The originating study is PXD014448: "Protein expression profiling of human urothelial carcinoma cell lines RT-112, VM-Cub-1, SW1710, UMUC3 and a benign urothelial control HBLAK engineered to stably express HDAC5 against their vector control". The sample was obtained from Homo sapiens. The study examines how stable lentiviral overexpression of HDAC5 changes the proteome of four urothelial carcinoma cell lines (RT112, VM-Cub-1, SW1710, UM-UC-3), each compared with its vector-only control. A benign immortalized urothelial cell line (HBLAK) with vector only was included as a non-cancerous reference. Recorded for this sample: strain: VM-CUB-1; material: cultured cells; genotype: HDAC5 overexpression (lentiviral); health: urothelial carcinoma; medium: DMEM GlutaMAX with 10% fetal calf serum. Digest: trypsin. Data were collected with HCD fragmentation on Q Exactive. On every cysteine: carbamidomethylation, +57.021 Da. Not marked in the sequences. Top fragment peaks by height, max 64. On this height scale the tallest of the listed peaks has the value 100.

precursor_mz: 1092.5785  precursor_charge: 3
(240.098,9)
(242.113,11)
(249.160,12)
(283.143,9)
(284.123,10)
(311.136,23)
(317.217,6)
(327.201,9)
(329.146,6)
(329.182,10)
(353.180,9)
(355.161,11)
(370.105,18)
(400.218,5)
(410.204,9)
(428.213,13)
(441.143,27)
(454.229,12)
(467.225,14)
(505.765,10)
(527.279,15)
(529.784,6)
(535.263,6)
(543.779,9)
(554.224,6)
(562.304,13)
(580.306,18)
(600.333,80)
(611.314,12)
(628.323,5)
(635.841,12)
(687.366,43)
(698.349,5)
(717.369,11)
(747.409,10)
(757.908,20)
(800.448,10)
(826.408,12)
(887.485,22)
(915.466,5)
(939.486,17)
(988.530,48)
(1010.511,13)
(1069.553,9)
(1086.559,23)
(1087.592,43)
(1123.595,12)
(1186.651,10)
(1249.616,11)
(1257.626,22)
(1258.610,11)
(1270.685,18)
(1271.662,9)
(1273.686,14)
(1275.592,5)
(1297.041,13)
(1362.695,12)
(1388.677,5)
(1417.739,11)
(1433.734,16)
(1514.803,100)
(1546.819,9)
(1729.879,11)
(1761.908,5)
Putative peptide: IAPTKNEQQLFYISQPGSSVVTSLSPGEAVK
Confidence: secure, 99%
Competing matches: none found
Monoisotopic mass: 3274.7085 Da
Matched intensity: 69%
Backbone bonds with an ion: 16 of 30
Protein: Double-strand break repair protein MRE11 (MRE11, P49959)
Protein positions: 251-281
Neutral mass: 3274.714 Da
Peak assignments: [(242.113, "PGS internal"), (283.143, "FY-CO internal"), (284.123, "PGE internal"), (311.136, "FY internal"), (317.217, "y3"), (327.201, "PTK internal"), (329.146, "PGSS internal"), (329.182, "ISQ internal"), (355.161, "PGEA internal"), (428.213, "PGSSV internal"), (454.229, "PGEAV internal"), (505.765, "b9 2+"), (527.279, "PGSSVV internal"), (562.304, "b10 2+"), (600.333, "y6"), (635.841, "b11 2+"), (687.366, "y7"), (698.349, "PTKNEQ internal"), (717.369, "b12 2+"), (757.908, "y16 2+"), (800.448, "y8"), (887.485, "y9"), (988.530, "y10"), (1010.511, "b9"), (1086.559, "precursor-H2O 3+"), (1087.592, "y11"), (1123.595, "b10"), (1186.651, "y12"), (1270.685, "b11"), (1273.686, "y13"), (1417.739, "y15"), (1433.734, "b12"), (1514.803, "y16"), (1546.819, "b13"), (1729.879, "y18"), (1761.908, "b15")]